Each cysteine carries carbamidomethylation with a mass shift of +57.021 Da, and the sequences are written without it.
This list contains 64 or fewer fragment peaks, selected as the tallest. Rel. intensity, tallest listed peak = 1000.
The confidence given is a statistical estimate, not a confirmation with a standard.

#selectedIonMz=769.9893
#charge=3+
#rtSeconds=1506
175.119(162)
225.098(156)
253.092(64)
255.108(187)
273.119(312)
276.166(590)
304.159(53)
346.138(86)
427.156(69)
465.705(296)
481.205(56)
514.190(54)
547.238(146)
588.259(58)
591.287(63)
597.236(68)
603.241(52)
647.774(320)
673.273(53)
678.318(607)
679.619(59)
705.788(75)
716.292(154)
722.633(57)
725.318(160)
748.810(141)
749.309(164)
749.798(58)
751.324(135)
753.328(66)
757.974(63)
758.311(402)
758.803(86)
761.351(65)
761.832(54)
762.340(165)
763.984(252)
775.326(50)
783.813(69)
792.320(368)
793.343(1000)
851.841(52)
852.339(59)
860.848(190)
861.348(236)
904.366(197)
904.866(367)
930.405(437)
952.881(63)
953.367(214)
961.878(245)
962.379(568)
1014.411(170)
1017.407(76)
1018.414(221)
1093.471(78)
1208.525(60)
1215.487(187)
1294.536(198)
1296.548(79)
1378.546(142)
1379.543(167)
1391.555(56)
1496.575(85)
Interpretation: GSQIDSHSSN[Deamidated]SNYHDSWETR 0.99
PTMs: deamidation on N10
Elemental formula: C94H134N30O39
Calculated mass: 2306.9424 Da
Bond coverage: 14 of 19
Protein match: Zinc finger CCCH domain-containing protein 13 (ZC3H13, Q5T200)
Residues whose order the peaks leave open: G1-Q3, S9-N10, S11-N12, W17-E18
Matched peaks:
y6: 793.343
y5: 678.318
y2: 276.166
y7: 930.405
b14(2+): 758.311
y13(2+): 792.320
y15(2+) isotope: 904.866
y10(2+): 647.774
b3: 273.119
y7(2+): 465.705
precursor-18(3+): 763.984
y16(2+): 961.878
y14(2+) isotope: 861.348
y17(2+): 1018.414
y16-17(2+): 953.367
y10: 1294.536
y15(2+): 904.366
y14(2+): 860.848
b12: 1215.487
b3-18: 255.108
b10: 1014.411
b13 isotope: 1379.543
b14-18(2+): 749.309
y1: 175.119
b7: 725.318
internal SH: 225.098
y8(2+): 547.238
b13: 1378.546
y12(2+): 748.810
y8: 1093.471
internal DSHS: 427.156
y13-17(2+): 783.813
internal HD: 253.092
y4: 591.287
y16-18(2+): 952.881
y14-17(2+): 852.339
b14-17(2+): 749.798
b6: 588.259
y11-18: 1391.555
y14-18(2+): 851.841
y6-18: 775.326

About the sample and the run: Material from Homo sapiens was analysed. Enzymatic digestion was performed using trypsin. The spectra were recorded with HCD fragmentation.